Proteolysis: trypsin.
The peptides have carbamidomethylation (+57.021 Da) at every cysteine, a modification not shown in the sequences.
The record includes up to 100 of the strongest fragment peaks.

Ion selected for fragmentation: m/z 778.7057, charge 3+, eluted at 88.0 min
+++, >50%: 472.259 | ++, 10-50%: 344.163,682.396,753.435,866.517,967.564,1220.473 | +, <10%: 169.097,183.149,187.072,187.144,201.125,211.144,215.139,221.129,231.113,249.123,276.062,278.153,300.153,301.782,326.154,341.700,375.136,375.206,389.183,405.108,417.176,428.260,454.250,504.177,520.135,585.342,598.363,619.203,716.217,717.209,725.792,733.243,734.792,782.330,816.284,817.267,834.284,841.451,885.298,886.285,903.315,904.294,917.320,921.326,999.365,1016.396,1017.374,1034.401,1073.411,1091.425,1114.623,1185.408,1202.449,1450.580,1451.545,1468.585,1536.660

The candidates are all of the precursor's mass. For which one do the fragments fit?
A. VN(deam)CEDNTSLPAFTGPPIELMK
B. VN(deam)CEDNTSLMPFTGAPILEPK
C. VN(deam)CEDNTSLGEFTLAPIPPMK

Option C, VN(deam)CEDNTSLGEFTLAPIPPMK. For the b and y ions, the match counts are 8 for A, 8 for B and 20 for C.

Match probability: 0.98
Peak assignments:
169.097 → internal AP
183.149 → internal PI-CO
187.072 → internal GE
187.144 → internal TL-CO
201.125 → internal SL
211.144 → internal PI
215.139 → internal TL
221.129 → internal FT-CO
231.113 → internal FT-H2O
249.123 → internal FT
276.062 → internal N(deam)C
278.153 → y2+
300.153 → internal LGE
326.154 → internal PPM
341.700 → y6++
375.136 → b3+
375.206 → y3+
405.108 → internal N(deam)CE
454.250 → y4-H2O+
472.259 → y4+
504.177 → b4+
520.135 → internal N(deam)CED
585.342 → y5+
619.203 → b5+
682.396 → y6+
716.217 → b6-NH3+
733.243 → b6+
753.435 → y7+
816.284 → b7-H2O+
817.267 → b7-NH3+
834.284 → b7+
866.517 → y8+
903.315 → b8-H2O+
904.294 → b8-NH3+
921.326 → b8+
967.564 → y9+
1016.396 → b9-H2O+
1017.374 → b9-NH3+
1034.401 → b9+
1073.411 → b10-H2O+
1091.425 → b10+
1114.623 → y10+
1202.449 → b11-H2O+
1220.473 → b11+
1450.580 → b13-H2O+
1451.545 → b13-NH3+
1468.585 → b13+